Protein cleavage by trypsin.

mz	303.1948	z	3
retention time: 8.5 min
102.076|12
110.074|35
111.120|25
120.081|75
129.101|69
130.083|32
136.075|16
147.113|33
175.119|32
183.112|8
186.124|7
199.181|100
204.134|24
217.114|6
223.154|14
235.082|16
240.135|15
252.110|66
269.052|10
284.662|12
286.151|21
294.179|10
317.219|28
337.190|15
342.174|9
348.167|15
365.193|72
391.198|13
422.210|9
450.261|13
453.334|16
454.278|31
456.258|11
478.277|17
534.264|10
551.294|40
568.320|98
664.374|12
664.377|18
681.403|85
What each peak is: {"147.113": "y1 +K", "204.134": "y2 +G", "317.219": "y3 +L", "454.278": "y4 +H", "568.320": "y5 +N", "284.662": "y5^2+", "681.403": "y6 +I", "129.101": "y1-H2O", "186.124": "y2-H2O", "551.294": "y5-NH3", "664.377": "y6-NH3", "199.181": "a2", "252.110": "NH internal", "365.193": "INH internal", "478.277": "IINH internal", "110.074": "imm H"}
Best match: IIINHLGK [secure]
Share of listed intensity explained: 64%